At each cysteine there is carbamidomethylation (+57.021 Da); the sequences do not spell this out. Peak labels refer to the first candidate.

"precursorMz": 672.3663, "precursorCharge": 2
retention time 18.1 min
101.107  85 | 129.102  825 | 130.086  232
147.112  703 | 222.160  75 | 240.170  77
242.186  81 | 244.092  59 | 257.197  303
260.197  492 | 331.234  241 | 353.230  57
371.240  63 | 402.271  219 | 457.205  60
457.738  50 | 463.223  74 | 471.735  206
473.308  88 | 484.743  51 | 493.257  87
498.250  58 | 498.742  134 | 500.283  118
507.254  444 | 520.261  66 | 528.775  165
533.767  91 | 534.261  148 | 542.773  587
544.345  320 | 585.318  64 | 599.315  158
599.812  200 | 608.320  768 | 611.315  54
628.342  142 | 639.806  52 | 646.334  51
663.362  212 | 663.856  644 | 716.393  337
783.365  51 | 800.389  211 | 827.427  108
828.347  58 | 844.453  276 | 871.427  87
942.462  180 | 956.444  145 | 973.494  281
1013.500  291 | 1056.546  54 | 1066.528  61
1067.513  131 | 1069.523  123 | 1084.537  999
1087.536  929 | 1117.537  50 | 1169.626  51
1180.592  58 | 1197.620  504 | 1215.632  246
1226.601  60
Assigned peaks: [(1084.537, "b11+"), (1087.536, "y11+"), (129.102, "y1-H2O+"), (608.320, "y12++"), (147.112, "y1+"), (663.856, "p-NH3++"), (542.773, "b11++"), (1197.620, "b12+"), (260.197, "y2+"), (507.254, "b10++"), (716.393, "y8+"), (544.345, "y6+"), (257.197, "b2+"), (1013.500, "b10+"), (973.494, "y10+"), (844.453, "y9+"), (1215.632, "y12+"), (331.234, "y3+"), (130.086, "y1-NH3+"), (402.271, "y4+"), (663.362, "p-H2O++"), (800.389, "b7+"), (471.735, "b9++"), (599.812, "y12-NH3++"), (942.462, "b9+"), (599.315, "b12++"), (534.261, "b11-NH3++"), (628.342, "b5+"), (498.742, "b10-NH3++"), (1067.513, "b11-NH3+"), (1069.523, "y11-H2O+"), (500.283, "b4+"), (827.427, "y9-NH3+"), (533.767, "b11-H2O++"), (473.308, "y5+"), (871.427, "b8+"), (101.107, "a1+"), (242.186, "y2-H2O+"), (240.170, "b2-NH3+"), (463.223, "b9-NH3++"), (371.240, "b3+"), (1066.528, "b11-H2O+"), (244.092, "int NE"), (498.250, "b10-H2O++"), (1180.592, "b12-NH3+"), (353.230, "b3-H2O+"), (1056.546, "a11+"), (611.315, "b5-NH3+"), (783.365, "b7-NH3+"), (1169.626, "a12+")]
Best hit: KKNEQGDAAAAIK
Confidence in the match: firm, 99%
Modified residues: none; Theoretical neutral mass: 1342.7205 Da; Bonds covered: 11 of 12; Order not fixed by the main ion series: G6-D7

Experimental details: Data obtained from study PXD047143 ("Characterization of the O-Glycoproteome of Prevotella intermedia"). Organism of origin: Prevotella intermedia ATCC 25611 = DSM 20706. Sample conditions: strain: ATCC 25611. Cleavage enzyme: trypsin. The spectra were recorded on Orbitrap Fusion Lumos.